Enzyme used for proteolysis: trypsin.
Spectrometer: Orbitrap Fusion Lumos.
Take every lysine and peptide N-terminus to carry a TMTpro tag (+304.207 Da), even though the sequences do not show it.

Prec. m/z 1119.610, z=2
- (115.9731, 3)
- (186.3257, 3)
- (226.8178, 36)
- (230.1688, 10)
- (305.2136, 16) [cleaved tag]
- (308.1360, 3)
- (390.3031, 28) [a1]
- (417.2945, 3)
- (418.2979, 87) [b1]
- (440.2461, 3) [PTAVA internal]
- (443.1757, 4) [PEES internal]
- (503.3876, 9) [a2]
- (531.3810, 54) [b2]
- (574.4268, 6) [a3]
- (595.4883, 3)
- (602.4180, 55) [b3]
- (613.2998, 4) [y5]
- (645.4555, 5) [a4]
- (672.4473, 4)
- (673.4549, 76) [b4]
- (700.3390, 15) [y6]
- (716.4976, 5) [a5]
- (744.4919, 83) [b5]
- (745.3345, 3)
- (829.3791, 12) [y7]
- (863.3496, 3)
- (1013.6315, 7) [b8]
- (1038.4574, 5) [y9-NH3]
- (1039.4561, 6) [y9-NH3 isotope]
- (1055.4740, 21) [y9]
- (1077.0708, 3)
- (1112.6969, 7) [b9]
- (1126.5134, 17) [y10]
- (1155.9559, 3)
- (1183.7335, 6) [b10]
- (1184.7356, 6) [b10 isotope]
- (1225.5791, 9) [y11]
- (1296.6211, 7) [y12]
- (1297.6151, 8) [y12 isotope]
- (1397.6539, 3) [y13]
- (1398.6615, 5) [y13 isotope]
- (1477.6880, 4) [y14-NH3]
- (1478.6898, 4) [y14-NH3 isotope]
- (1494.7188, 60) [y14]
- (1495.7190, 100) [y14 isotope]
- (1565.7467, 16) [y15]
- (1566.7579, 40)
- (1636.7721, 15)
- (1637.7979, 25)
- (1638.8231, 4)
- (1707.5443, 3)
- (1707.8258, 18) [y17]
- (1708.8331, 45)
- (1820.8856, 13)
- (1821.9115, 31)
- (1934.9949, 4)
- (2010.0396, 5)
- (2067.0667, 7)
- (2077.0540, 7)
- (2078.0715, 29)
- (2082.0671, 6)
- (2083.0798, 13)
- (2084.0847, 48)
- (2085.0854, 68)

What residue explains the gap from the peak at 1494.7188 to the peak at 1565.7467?
Peak-to-peak difference 71.0279; matches alanine (A), residue mass 71.0371.

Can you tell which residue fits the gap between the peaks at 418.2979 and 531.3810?
Between the peaks lies a gap of 113.0831, matching leucine or isoleucine (L/I), for which the residue mass is 113.0841.

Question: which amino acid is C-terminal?
Arginine (R)

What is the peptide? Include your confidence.
LIAAAPTAVAPEESGFYAR (0.99)